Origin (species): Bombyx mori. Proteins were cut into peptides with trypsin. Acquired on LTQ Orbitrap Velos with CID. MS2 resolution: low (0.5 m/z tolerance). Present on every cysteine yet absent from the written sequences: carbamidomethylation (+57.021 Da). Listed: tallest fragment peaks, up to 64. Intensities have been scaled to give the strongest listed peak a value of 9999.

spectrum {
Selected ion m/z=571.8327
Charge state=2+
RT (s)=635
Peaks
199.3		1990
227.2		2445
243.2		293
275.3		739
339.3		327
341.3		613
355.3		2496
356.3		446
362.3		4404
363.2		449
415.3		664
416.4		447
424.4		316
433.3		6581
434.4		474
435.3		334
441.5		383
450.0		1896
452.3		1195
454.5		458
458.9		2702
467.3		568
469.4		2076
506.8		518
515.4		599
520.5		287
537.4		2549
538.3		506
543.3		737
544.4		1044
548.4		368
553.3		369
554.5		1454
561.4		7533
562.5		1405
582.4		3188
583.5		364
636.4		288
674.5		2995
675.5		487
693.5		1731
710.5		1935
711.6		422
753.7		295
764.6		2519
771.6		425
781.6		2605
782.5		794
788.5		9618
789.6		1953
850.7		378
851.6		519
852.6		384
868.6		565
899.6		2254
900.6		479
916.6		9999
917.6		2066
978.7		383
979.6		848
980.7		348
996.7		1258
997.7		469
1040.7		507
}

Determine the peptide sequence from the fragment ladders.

A neutral mass of 1141.651 Da follows from the precursor at m/z 571.8327 with charge 2+.

The y series goes from the C-terminus, and its starting value is water plus a proton (19.018):
y2 275.3: +256.3 = maybe K/Q + K/Q
y3 362.3: +87.0 = S
y4 433.3: +71.0 = A
y5 561.4: +128.1 = K/Q
y6 674.5: +113.1 = L/I
y7 788.5: +114.0 = N
y8 916.6: +128.1 = K/Q
Remainder from the last y ion to MH+: 226.1 = maybe E + P, or L/I + L/I; order not shown

Beginning at a proton (1.007), read the b ions from the N-terminus:
b2 227.2: +226.2 = maybe E + P, or L/I + L/I; order not shown
b3 355.3: +128.1 = K/Q
b4 469.4: +114.1 = N
b5 582.4: +113.0 = L/I
b6 710.5: +128.1 = K/Q
b7 781.6: +71.1 = A
b8 868.6: +87.0 = S
b9 996.7: +128.1 = K/Q
How far from the last b ion to MH+ minus water? 127.9 = K/Q

Sequence with mass gaps: [gap 226.2](K/Q)NL(K/Q)AS(K/Q)(K/Q). Read L as L or I.

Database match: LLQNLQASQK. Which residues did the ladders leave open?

226.2: LL, 226.168 by calculation
The peptide's calculated mass is 1141.646 Da.

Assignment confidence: almost certain, 99%
Matched peaks: a2 (199.3); b2 (227.2); y2 (275.3); b3 (355.3); b3 iso1 (356.3); y3 (362.3); y3 iso1 (363.2); y4-H2O (415.3); y4 (433.3); y4 iso1 (434.4); y8-H2O++ (450.0); b4-NH3 (452.3); y8++ (458.9); b4 (469.4); y9++ (515.4); y5-H2O (543.3); y5-NH3 (544.4); y5 (561.4); y5 iso1 (562.5); b5 (582.4); b5 iso1 (583.5); y6 (674.5); y6 iso1 (675.5); b6-NH3 (693.5); b6 (710.5); b6 iso1 (711.6); b7 (781.6); b7 iso1 (782.5); y7 (788.5); y7 iso1 (789.6); b8-H2O (850.7); b8 (868.6); y8-NH3 (899.6); y8-NH3 iso1 (900.6); y8 (916.6); y8 iso1 (917.6); b9-H2O (978.7); b9-NH3 (979.6); b9-NH3 iso1 (980.7); b9 (996.7); b9 iso1 (997.7)